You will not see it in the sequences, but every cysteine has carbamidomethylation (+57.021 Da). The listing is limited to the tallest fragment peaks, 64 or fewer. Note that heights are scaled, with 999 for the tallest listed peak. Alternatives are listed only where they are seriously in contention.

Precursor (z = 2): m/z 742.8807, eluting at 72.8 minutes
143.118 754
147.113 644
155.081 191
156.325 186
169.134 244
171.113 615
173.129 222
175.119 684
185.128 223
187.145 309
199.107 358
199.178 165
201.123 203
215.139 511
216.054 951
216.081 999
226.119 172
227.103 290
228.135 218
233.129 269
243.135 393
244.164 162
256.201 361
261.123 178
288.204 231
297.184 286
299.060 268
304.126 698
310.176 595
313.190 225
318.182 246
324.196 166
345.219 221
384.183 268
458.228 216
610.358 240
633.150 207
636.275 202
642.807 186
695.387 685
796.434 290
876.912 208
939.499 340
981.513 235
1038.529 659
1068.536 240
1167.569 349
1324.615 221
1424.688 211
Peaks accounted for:
- y1 +R, 175.119
- y2 +L, 288.204
- y5 +PFY, 695.387
- y6 +T, 796.434
- y8 +GQ, 981.513
- y9 +G, 1038.529
- y10 +E, 1167.569
- b2 +LG, 171.113
- b3 +F, 318.182
- a2, 143.118
Possible sequences:
* LGFEGGQTPFYLR (prob. 99%)
Modifications: none; Chemical formula: C70H101N17O19; Calculated mass: 1483.7460 Da; Precursor error: +0.6 ppm; Bonds covered: 8 of 12; From protein: Large ribosomal subunit protein uL15m (MRPL15, Q0VC21); Protein positions: 66-78; Species: Bos taurus

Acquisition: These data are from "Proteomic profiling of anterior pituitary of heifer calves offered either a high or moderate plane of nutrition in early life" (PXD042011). Sample source (organism): Bos taurus. The sample: material: anterior pituitary; time: 21 weeks of age. Digested with trypsin. Precursors were fragmented using HCD; instrument: Q Exactive HF.